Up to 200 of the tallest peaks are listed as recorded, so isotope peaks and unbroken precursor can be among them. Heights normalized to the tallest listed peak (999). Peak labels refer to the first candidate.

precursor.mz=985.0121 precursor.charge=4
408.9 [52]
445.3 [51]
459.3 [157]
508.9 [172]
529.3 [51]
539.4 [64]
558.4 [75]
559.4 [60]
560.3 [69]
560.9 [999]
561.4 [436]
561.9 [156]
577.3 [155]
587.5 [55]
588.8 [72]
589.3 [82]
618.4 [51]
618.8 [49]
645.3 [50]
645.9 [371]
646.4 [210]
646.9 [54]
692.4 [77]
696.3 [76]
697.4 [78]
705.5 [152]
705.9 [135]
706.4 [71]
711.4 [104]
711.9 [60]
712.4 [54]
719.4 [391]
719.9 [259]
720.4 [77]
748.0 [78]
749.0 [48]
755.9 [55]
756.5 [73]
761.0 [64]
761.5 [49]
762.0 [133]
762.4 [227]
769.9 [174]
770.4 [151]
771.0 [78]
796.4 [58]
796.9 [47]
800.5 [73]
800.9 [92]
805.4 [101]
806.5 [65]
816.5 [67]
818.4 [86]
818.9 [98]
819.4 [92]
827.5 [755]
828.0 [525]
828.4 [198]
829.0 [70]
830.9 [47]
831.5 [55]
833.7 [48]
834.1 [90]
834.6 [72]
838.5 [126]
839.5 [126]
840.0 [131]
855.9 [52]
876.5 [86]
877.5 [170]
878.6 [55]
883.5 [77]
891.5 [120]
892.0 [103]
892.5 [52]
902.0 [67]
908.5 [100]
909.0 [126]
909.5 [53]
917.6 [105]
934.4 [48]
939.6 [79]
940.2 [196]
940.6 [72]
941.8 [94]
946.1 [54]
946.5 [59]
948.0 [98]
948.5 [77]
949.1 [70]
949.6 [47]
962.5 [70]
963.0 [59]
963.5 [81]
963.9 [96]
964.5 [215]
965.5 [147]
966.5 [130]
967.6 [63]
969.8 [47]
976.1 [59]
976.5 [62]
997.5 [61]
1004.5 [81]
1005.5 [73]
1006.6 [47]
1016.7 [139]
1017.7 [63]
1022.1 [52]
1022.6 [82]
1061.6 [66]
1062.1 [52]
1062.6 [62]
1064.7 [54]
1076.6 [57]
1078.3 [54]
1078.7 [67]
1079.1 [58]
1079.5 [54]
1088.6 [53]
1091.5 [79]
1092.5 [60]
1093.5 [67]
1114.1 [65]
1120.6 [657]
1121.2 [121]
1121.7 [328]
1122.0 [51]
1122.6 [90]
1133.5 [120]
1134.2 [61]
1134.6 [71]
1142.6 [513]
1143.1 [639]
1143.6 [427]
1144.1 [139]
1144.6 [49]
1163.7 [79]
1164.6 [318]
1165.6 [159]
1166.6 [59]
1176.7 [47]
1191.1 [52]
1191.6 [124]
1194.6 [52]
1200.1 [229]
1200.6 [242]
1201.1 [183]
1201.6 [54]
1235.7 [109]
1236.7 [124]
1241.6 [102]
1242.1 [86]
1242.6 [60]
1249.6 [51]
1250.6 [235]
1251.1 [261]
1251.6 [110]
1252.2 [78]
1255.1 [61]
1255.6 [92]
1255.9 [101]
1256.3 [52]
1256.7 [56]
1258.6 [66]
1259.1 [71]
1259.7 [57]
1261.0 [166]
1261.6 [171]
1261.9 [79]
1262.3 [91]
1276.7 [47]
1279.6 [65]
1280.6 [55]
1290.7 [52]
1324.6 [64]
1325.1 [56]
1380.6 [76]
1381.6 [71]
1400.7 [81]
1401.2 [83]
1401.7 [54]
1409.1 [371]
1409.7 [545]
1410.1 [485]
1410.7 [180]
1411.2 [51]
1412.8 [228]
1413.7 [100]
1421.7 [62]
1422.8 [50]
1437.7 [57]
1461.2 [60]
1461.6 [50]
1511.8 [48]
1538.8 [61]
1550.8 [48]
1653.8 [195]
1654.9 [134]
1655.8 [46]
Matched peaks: 577.3 is y5 | 1120.6 is y8 +GK[TMT6plex]E | 560.9 is y8 2+ | 1235.7 is y9 +D | 1421.7 is y10 +W | 1550.8 is y11 +E | 908.5 is y13 2+ +HQ | 1143.1 is y18 2+ | 1200.6 is y19 2+ +D | 1251.1 is y20 2+ +T | 587.5 is b1 +[TMT6plex]-K[TMT6plex] | 816.5 is b3 +TQ | 917.6 is b4 +T | 459.3 is b4 2+ | 1016.7 is b5 +V | 508.9 is b5 2+ | 1176.7 is b6 +C[Carbamidomethyl] | 1290.7 is b7 +N | 645.9 is b7 2+ | 1538.8 is b9 +FT | 769.9 is b9 2+ | 1653.8 is b10 +D | 827.5 is b10 2+ | 891.5 is b12 2+ +GA | 948.0 is b13 2+ +L | 1409.7 is b20 2+ | 719.4 is b8 2+ or y16 3+ | 1121.2 is b16-H2O 2+ or b23 3+ | 1017.7 is b5 isotope | 1422.8 is y10 isotope | 1654.9 is b10 isotope
Potential peptides:
#1 [TMT6plex]-K[TMT6plex]TQTVC[Carbamidomethyl]NFTDGALVQHQEWDGK[TMT6plex]ESTITR, 99%
Elemental formula: C162[13C]12H277N44[15N]3O54S | Error: -5.5 ppm | Bonds covered: 17 of 27 | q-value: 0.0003 | Residues the ladder does not order: T2-Q3, G11-A12, V14-Q15, H16-Q17, G21-E23, S24-R28

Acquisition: The study's record names Homo sapiens and Bos taurus. Sample details: material: eye lens; extract: tryptic peptides, high-pH reversed-phase fraction; fraction: 4. Protease: trypsin. Run on Orbitrap Fusion Lumos, fragmented with CID. Expect fragment mass errors of up to 0.5 m/z.